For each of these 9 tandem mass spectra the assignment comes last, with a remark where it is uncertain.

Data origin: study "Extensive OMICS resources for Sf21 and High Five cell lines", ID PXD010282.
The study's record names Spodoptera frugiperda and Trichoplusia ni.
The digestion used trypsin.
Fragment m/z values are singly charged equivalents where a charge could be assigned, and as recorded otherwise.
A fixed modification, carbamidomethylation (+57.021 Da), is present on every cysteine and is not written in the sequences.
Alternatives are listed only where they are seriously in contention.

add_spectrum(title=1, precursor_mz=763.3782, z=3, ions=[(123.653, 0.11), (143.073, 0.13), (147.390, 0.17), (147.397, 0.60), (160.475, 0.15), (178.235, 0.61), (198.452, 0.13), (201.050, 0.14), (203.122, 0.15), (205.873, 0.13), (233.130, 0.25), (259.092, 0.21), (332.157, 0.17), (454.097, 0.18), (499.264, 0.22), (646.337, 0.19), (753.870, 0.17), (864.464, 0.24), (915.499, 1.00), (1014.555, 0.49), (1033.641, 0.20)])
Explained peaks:
ion	m/z
y4	499.26
y5 +F	646.34
y8 +GLV	915.50
y9 +V	1014.56
b2 +EE	259.09
Match: EEAPYAAEDAQVVGLVFHQSK (probable, 90%)
Monoisotopic mass: 2287.1121 Da | Mass error: +0.3 ppm | Order not shown by the fragments: A3-V12, G14-V16, H18-K21

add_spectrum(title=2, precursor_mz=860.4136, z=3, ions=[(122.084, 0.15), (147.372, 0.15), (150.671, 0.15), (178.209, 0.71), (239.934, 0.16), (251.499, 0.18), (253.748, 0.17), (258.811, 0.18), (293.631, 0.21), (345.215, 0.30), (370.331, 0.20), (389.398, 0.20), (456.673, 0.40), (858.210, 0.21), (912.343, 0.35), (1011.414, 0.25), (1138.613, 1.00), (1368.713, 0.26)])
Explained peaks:
ion	m/z
y3 +PTK	345.22
y10	1138.61
y12 +ET	1368.71
b8	912.34
b8 2+	456.67
b9 +V	1011.41
Match: DHSETNNNVLSETPSFTFTLPTK (uncertain, 60%)

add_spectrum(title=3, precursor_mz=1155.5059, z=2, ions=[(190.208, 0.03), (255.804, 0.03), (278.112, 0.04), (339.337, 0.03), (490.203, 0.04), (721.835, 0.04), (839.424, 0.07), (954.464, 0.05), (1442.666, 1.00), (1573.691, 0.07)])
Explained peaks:
ion	m/z
y7	839.42
y8 +D	954.46
y12	1442.67
y12 2+	721.84
y13 +M	1573.69
b2 +NY	278.11
b4-H2O	490.20
Match: NYTETQMPPYMDIAYTSER (probable, 90%)
Monoisotopic mass: 2308.9980 Da | Mass error: -0.3 ppm | From protein: NPC intracellular cholesterol transporter 1 isoform X1 (LOC113497190, A0A7E5VWB4) | Species: Trichoplusia ni | Order not shown by the fragments: N1-Y2, T3-Q6, P8-M11, I13-R19

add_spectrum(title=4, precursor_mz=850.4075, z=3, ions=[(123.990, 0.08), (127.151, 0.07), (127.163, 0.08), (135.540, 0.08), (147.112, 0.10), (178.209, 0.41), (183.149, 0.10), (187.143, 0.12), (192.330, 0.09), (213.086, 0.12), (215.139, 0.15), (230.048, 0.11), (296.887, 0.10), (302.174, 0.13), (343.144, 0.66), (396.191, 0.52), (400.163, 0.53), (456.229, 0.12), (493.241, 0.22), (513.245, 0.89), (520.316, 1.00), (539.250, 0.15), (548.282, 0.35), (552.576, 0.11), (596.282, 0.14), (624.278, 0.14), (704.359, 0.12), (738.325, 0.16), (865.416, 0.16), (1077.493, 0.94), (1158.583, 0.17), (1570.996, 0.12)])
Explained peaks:
ion	m/z
y1 +K	147.11
y9	865.42
y11 +PD	1077.49
y11 2+	539.25
b2 +TL	215.14
b3 +S	302.17
a2	187.14
Match: TLSPAAIEAEVTSMAPDAGGSTDVMK (uncertain, 60%)

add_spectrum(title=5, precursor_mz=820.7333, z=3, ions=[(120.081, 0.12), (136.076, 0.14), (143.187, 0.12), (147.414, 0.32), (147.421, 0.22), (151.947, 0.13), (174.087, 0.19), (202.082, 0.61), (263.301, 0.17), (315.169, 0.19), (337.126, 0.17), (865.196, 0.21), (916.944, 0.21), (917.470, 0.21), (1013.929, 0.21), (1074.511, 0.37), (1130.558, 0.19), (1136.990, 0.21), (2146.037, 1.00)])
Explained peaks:
ion	m/z
y8	917.47
y19	2146.04
b2 +NS	202.08
b3 +L	315.17
a2	174.09
Match: NSLSLDMMTHLTQAINANKDDK (uncertain, 60%)

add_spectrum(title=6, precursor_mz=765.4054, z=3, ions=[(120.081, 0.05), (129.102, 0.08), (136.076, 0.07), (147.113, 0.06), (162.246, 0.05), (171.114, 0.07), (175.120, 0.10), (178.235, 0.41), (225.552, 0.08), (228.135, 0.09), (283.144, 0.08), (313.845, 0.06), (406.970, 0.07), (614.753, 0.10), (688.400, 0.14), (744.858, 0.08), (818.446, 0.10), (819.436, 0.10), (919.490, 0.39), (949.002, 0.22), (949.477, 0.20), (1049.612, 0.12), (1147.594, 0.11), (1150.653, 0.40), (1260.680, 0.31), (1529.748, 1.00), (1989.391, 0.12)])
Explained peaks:
ion	m/z
y1 +K	147.11
y7	818.45
y8 +T	919.49
y11 +LDI	1260.68
y16 2+	949.00
b2 +LG	171.11
b10	1147.59
y1-H2O	129.10
Imm-F	120.08
Imm-Y	136.08
Match: LGLNPTFYQLDITNNESVKK (probable, 90%)
Monoisotopic mass: 2293.1954 Da | Mass error: -0.5 ppm | From protein: Carbonyl reductase [NADPH] 3-like isoform X1 (LOC113498101, A0A7E5VZS1) | Species: Trichoplusia ni | Order not shown by the fragments: L1-G2, L3-N4, P5-Q9, D11-I12, N14-K19

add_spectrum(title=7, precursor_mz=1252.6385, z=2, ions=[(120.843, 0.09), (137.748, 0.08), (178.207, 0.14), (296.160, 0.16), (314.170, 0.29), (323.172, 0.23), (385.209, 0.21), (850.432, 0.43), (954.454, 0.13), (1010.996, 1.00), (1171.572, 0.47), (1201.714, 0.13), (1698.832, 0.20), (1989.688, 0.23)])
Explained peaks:
ion	m/z
y7	850.43
y14	1698.83
y17 2+ +PPQ	1011.00
b3 +ELA	314.17
b4 +A	385.21
b3-H2O	296.16
PPQ internal	323.17
Match: ELAAVPPQPYVFDNLPYSEVQK (uncertain, 60%)

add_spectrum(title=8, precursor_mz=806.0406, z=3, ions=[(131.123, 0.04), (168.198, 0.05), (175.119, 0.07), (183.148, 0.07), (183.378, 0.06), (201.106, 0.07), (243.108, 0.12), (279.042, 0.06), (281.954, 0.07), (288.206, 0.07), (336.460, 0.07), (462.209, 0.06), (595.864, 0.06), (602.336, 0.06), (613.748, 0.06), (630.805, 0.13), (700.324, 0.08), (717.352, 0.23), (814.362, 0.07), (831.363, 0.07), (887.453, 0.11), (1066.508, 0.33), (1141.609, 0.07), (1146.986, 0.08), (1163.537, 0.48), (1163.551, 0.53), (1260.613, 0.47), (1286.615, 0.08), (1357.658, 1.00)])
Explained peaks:
ion	m/z
y1 +R	175.12
y9	1066.51
y10 +P	1163.55
y11 +P	1260.61
y11 2+	630.81
y12 +P	1357.66
b2 +NQ	243.11
b7	700.32
b8 +M	831.36
Match: NQLGTGEMPMPPPPMNFSSLDR (probable, 90%)
Monoisotopic mass: 2415.1021 Da | Mass error: -0.9 ppm | From protein: Survival motor neuron protein isoform X1 (LOC113493825, A0A7E5VHC5) | Species: Trichoplusia ni | Order not shown by the fragments: N1-Q2, L3-E7, P9-M10, P14-D21

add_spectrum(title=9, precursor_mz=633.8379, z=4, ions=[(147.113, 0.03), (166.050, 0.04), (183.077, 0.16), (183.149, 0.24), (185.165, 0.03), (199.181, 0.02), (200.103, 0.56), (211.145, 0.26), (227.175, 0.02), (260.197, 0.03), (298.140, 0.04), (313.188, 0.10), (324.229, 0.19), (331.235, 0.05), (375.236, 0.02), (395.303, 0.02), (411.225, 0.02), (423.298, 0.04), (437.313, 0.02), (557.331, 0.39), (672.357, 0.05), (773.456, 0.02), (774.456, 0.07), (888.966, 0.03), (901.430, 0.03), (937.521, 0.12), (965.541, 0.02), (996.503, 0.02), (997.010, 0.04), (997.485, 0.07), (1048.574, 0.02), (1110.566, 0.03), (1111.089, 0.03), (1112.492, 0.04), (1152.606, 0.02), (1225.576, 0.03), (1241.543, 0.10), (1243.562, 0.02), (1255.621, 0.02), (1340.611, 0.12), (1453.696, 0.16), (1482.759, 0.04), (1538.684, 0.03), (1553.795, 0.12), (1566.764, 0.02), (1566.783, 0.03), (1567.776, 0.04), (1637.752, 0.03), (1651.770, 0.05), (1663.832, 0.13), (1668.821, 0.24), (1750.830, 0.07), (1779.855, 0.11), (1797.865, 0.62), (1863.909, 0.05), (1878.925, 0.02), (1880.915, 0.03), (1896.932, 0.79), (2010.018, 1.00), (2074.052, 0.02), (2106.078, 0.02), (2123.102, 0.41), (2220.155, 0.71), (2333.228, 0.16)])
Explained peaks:
ion	m/z
y1 +K	147.11
y2 +L	260.20
y3 +A	331.24
y5 +PE	557.33
y6 +D	672.36
y8 +ND	901.43
y11 +PEK	1255.62
y13 +AR	1482.76
y14 +A	1553.80
y15 +D	1668.82
y16 +E	1797.87
y17 +V	1896.93
y18 +L	2010.02
y19 +L	2123.10
y20 +P	2220.16
y21 +L	2333.23
b2 +AQ	200.10
b3 +L	313.19
y16-H2O	1779.86
y17-H2O	1878.93
y18-H2O 2+	996.50
y19-NH3	2106.08
b2-NH3	183.08
LP-CO internal	183.15
LL-CO internal	199.18
LP internal	211.15
LL internal	227.18
PEA internal	298.14
LPL internal	324.23
PEAL internal	411.23
PLLV internal	423.30
LPLL internal	437.31
y18-H2O 2+ M+1	997.01
Match: AQLPLLVEDAARPEKNDDPEALK (secure, 99%)
Monoisotopic mass: 2531.3231 Da | Mass error: -0.3 ppm | Order not shown by the fragments: A1-Q2, A11-R12, P13-K15, N16-D17, P19-E20